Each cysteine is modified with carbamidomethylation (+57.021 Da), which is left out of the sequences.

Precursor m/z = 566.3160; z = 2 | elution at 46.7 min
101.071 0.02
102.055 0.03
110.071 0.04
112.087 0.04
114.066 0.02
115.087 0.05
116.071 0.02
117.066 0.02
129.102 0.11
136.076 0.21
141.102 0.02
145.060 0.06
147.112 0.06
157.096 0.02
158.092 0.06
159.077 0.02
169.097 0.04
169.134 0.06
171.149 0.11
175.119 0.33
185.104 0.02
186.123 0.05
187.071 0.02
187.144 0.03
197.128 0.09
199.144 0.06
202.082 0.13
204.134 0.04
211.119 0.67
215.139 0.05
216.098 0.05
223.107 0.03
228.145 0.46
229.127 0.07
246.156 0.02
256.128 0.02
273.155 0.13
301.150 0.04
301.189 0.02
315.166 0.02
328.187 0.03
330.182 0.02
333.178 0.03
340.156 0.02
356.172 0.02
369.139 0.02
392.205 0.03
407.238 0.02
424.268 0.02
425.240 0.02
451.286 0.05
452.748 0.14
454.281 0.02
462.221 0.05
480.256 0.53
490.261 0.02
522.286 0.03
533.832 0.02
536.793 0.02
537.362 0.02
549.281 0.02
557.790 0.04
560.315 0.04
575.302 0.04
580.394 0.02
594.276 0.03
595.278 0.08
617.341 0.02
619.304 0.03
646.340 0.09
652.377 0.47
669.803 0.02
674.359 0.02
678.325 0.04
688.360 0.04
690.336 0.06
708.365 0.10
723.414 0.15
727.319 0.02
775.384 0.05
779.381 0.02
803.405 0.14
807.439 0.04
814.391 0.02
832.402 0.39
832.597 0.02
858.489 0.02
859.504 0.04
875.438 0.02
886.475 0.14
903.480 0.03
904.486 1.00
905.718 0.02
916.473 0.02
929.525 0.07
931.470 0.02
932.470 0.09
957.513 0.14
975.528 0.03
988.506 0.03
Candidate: ARPVIDAYAR
Estimated probability: 0.99
Monoisotopic mass: 1130.6196 Da
Precursor mass error: -1.9 ppm
Bonds covered: 8 of 9
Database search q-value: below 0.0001
Stretches of unproven order: A1-R2
Assigned peaks: {"immonium R-NH3": 112.09, "immonium Y": 136.08, "y1-NH3": 158.09, "int DA-CO": 159.08, "int PV-CO": 169.13, "y1": 175.12, "int DA": 187.07, "int PV": 197.13, "b2-NH3": 211.12, "b2": 228.15, "y2-NH3": 229.13, "y2": 246.16, "int VID": 328.19, "b4-NH3": 407.24, "b4": 424.27, "int PVID": 425.24, "y8++": 452.75, "y4": 480.26, "y9-NH3++": 522.29, "y5": 595.28, "b6": 652.38, "y6": 708.37, "b7": 723.41, "y7": 807.44, "b8": 886.48, "y8": 904.49, "b9": 957.51}
Further peaks fit a co-eluting peptide: SGGVGEAIEEGK, charge 2, m/z 566.78; its peaks: b2 145.06, y1 147.11, b3 202.08, y2 204.13, b4 301.15, y3 333.18, y4 462.22, y5 575.30, y6 646.34, y7 775.38, y8 832.40, y9 931.47

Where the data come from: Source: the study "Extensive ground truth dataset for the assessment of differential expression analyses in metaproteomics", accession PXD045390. Proteins were digested with trypsin. The spectra come from Orbitrap Exploris 480, and fragmentation was by HCD.